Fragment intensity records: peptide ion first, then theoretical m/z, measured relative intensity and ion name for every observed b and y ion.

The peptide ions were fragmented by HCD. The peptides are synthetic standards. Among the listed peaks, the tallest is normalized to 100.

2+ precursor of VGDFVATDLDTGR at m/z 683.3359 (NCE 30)
  157.0972,4 [b2]
  175.1190,2 [y1]
  232.1404,2 [y2]
  272.1241,32 [b3]
  333.1881,15 [y3]
  419.1925,25 [b4]
  448.2150,4 [y4]
  518.2609,9 [b5]
  561.2991,16 [y5]
  589.2980,3 [b6]
  676.3260,14 [y6]
  777.3737,38 [y7]
  848.4108,100 [y8]
  947.4792,35 [y9]
  1094.5476,8 [y10]
  1209.5746,4 [y11]
  1266.5961,5 [y12]

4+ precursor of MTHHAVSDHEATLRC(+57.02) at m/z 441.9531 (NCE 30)
  179.0485,5 [y1]
  233.0954,6 [b2]
  254.1103,2 [b4++]
  289.6288,5 [b5++]
  335.1496,12 [y2]
  339.1630,3 [b6++]
  339.4837,10 [b9+++]
  370.1544,7 [b3]
  382.4980,11 [b10+++]
  406.1770,3 [b11+++]
  420.1997,2 [y11+++]
  440.1925,7 [b8++]
  443.7136,36 [y7++]
  448.2337,20 [y3]
  465.8860,20 [y12+++]
  501.2271,5 [y8++]
  507.2133,8 [b4]
  508.7220,11 [b9++]
  511.5723,45 [y13+++]
  544.7431,36 [y9++]
  545.2548,77 [y14+++]
  549.2814,60 [y4]
  573.2433,3 [b10++]
  578.2504,7 [b5]
  594.2773,26 [y10++]
  620.3185,100 [y5]
  629.7959,45 [y11++]
  677.3188,3 [b6]
  698.3253,84 [y12++]
  749.3610,52 [y6]
  879.3777,10 [b8]
  886.4200,8 [y7]
  1001.4469,3 [y8]
  1088.4789,8 [y9]
  1187.5474,7 [y10]
  1258.5845,2 [y11]

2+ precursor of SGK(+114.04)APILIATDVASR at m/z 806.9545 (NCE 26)
  262.1510,1 [y2]
  333.1881,2 [y3]
  387.1987,19 [b3]
  432.2565,4 [y4]
  458.2358,62 [b4]
  547.2834,2 [y5]
  578.3402,3 [y11++]
  613.8588,2 [y12++]
  648.3311,5 [y6]
  668.3726,8 [b6]
  719.3682,19 [y7]
  734.9277,6 [y13++]
  781.4567,6 [b7]
  832.4523,12 [y8]
  894.5407,10 [b8]
  945.5364,15 [y9]
  965.5778,2 [b9]
  1058.6205,2 [y10]
  1155.6732,100 [y11]
  1226.7103,28 [y12]
  1280.7208,2 [b12]

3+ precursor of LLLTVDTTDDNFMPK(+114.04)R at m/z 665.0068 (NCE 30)
  175.1190,11 [y1]
  227.1754,45 [b2]
  257.6584,7 [y3++]
  323.1787,2 [y4++]
  340.2595,5 [b3]
  417.2568,2 [y2]
  441.3072,4 [b4]
  514.3096,100 [y3]
  540.3755,2 [b5]
  619.2852,2 [y9++]
  645.3501,38 [y4]
  669.8090,3 [y10++]
  727.3224,7 [y11++]
  776.8566,6 [y12++]
  792.4185,18 [y5]
  827.3805,7 [y13++]
  883.9225,5 [y14++]
  906.4614,8 [y6]
  1021.4884,8 [y7]
  1087.5518,2 [b10]
  1136.5153,11 [y8]
  1201.5947,4 [b11]
  1237.5630,8 [y9]
  1338.6107,5 [y10]
  1453.6376,6 [y11]

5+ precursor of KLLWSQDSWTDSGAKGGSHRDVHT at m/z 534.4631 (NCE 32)
  120.0655,29 [y1]
  129.0659,10 [y2++]
  242.1863,13 [b2]
  257.1244,24 [y2]
  271.1785,4 [b4++]
  355.2704,40 [b3]
  356.1928,19 [y3]
  426.2096,3 [y7++]
  436.2372,1 [b7++]
  436.8849,27 [y13+++]
  471.2198,3 [y4]
  475.2273,27 [y14+++]
  479.7533,3 [b8++]
  483.2310,17 [y9++]
  508.9099,61 [y15+++]
  541.3497,34 [b4]
  547.2785,19 [y10++]
  570.9363,17 [y16+++]
  582.7971,9 [y11++]
  599.9470,10 [y17+++]
  611.3078,21 [y12++]
  638.2892,9 [y18+++]
  654.8238,63 [y13++]
  680.8303,4 [b11++]
  681.3290,10 [b19+++]
  712.3373,69 [y14++]
  756.4403,6 [b6]
  762.8611,100 [y15++]
  764.3798,11 [y6]
  851.4119,3 [y7]
  855.9008,7 [y16++]
  871.4672,13 [b7]
  899.4168,6 [y17++]
  958.4993,7 [b8]
  965.4548,17 [y9]

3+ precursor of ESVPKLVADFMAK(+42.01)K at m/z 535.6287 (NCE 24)
  147.1128,5 [y1]
  217.0819,5 [b2]
  260.1516,6 [y4++]
  317.2183,9 [y2]
  333.6858,23 [y5++]
  388.2554,51 [y3]
  391.1993,3 [y6++]
  426.7178,6 [y7++]
  519.2960,62 [y4]
  543.7951,2 [b10++]
  596.8416,8 [y10++]
  645.3679,100 [y11++]
  654.3821,2 [b6]
  666.3643,32 [y5]
  694.9022,18 [y12++]
  738.4182,8 [y13++]
  753.4505,3 [b7]
  781.3913,33 [y6]
  852.4284,23 [y7]
  939.5146,8 [b9]
  951.4968,3 [y8]
  1064.5809,6 [y9]
  1086.5830,2 [b10]